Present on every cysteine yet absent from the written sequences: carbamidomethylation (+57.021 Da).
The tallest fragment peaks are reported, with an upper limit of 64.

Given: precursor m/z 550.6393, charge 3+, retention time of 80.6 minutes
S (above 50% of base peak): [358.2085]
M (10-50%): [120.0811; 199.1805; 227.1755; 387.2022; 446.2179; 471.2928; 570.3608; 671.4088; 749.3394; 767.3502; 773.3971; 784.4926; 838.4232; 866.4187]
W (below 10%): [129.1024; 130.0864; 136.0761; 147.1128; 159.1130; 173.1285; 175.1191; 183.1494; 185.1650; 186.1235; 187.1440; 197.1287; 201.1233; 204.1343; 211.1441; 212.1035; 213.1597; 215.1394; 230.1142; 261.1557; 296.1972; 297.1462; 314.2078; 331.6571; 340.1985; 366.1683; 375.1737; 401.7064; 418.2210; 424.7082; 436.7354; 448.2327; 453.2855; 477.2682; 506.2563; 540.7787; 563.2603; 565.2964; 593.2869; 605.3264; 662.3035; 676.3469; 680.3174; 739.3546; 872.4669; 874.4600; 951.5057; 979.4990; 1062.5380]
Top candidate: RASMFSSVITVIPGGK
Chance of being right: 99%
Modifications: none | Calculated monoisotopic mass: 1648.8971 Da | Mass error: -0.6 ppm | Matched intensity: 73% | From protein: Ligand-binding protein SH3 (EHO51_15235, A0A3G8M7L2) | Precursor neutral mass: 1648.896 Da | Order not shown by the fragments: R1-M4
Peak assignments: [(120.0811, "imm. F"), (129.1024, "y1-H2O"), (130.0864, "y1-NH3"), (147.1128, "y1"), (173.1285, "TV-CO internal"), (183.1494, "IP-CO internal"), (185.1650, "VI-CO internal"), (186.1235, "y2-H2O"), (187.1440, "IT-CO internal"), (197.1287, "IT-H2O internal"), (201.1233, "TV internal"), (204.1343, "y2"), (211.1441, "IP internal"), (212.1035, "PGG internal"), (213.1597, "VI internal"), (215.1394, "IT internal"), (261.1557, "y3"), (296.1972, "VIT-H2O internal"), (297.1462, "b5^2"), (314.2078, "VIT internal"), (331.6571, "b6-H2O^2"), (340.1985, "y4-H2O"), (358.2085, "y4"), (375.1737, "b7-H2O^2"), (418.2210, "a4"), (424.7082, "b8-H2O^2"), (446.2179, "b4"), (471.2928, "y5"), (540.7787, "b10^2"), (570.3608, "y6"), (593.2869, "b5"), (662.3035, "b6-H2O"), (671.4088, "y7"), (680.3174, "b6"), (739.3546, "a7"), (749.3394, "b7-H2O"), (767.3502, "b7"), (784.4926, "y8"), (838.4232, "a8"), (866.4187, "b8"), (951.5057, "a9"), (979.4990, "b9"), (1062.5380, "b10-H2O")]

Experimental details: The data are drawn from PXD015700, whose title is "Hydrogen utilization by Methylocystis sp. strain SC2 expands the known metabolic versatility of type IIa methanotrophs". The origin of the sample is Methylocystis hydrogenophila. The sample: strain: SC2; material: cells. Cleaved with trypsin. MS used: Q Exactive.